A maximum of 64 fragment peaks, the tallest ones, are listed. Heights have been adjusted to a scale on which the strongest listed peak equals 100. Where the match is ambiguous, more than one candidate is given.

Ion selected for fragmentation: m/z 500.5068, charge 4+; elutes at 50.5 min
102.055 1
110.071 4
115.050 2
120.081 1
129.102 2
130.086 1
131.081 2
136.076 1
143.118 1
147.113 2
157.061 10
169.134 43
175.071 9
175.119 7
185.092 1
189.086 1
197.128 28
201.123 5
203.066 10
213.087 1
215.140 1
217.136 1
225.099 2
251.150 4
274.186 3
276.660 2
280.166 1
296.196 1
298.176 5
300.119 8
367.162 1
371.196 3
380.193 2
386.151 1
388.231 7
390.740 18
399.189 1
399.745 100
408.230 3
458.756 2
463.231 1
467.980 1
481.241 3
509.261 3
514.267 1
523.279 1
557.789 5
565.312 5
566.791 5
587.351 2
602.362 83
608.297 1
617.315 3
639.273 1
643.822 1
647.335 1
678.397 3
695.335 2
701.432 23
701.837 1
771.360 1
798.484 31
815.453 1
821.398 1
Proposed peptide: LHETVDATSETHIYQVR (highly likely)
Modifications: none | Molecular formula: C86H135N25O30 | Calculated monoisotopic mass: 1997.9807 Da | Error: +8.7 ppm | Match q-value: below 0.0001 | Observed mass: 1997.998 Da
Assignments: 102.055: imm(E), 110.071: imm(H), 136.076: imm(Y), 175.119: y(1), 251.150: b(2), 274.186: y(2), 380.193: b(3), 408.230: y(6)++, 458.756: y(7)++, 463.231: b(4)-H2O, 481.241: b(4), 514.267: y(8)-H2O++, 523.279: y(8)++, 557.789: y(9)-H2O++, 565.312: y(4), 566.791: y(9)++, 617.315: y(10)++, 643.822: y(11)-H2O++, 678.397: y(5), 695.335: b(6), 701.837: y(12)-NH3++, 815.453: y(6)
Apparently also in the isolation window: SDPVTLNVR, 2+, precursor 500.78. Ions: 203.066: b(2), 300.119: b(3), 388.231: y(3), 399.189: b(4), 602.362: y(5), 701.432: y(6), 798.484: y(7)

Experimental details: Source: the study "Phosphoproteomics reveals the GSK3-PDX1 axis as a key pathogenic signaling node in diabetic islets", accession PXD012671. Species in the dataset: Homo sapiens and Mus musculus. Conditions of this sample: material: pancreatic islets. The peptides result from digestion with trypsin. MS2 spectra: HCD, acquired on Q Exactive.